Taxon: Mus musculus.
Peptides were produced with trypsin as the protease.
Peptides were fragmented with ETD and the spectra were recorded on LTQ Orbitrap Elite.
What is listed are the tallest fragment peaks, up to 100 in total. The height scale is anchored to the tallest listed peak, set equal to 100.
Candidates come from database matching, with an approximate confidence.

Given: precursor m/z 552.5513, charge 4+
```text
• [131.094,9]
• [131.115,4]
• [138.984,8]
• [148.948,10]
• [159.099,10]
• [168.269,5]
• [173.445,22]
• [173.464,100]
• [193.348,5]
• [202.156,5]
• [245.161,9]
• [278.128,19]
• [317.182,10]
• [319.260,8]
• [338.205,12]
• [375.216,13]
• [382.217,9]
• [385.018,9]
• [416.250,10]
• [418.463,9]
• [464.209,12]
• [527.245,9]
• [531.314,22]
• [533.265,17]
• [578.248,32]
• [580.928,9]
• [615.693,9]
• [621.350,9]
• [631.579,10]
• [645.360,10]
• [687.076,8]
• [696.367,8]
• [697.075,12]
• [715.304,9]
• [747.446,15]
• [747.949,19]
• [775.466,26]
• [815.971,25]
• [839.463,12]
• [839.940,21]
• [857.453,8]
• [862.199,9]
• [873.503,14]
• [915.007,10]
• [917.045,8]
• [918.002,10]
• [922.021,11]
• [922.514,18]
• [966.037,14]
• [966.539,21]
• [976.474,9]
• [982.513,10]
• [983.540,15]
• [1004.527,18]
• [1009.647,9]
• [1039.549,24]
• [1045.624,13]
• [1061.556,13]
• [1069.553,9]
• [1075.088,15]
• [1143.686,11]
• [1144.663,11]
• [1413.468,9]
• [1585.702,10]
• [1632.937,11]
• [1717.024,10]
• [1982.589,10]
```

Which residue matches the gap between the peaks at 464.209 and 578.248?
Measured gap 114.039 versus residue mass 114.043: a match to asparagine (N).

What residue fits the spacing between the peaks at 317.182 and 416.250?
The observed gap, 99.068, agrees with the residue mass of valine (V), 99.068.

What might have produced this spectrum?
ALDVVLFGPLTRPPHNWM(+15.99)K 0.99

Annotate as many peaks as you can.
131.094 z1, 278.128 z2, 464.209 z3, 578.248 z4, 715.304 z5, 533.265 z8^2, 202.156 c2, 317.182 c3, 416.250 c4, 775.466 c7, 1143.686 c11, 747.446 c14^2, 815.971 c15^2, 966.037 c17^2, 1039.549 c18^2, 747.949 c14^2 isotope, 966.539 c17^2 isotope

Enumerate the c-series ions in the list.
c2, c3, c4, c7, c11, c14, c15, c17 and c18.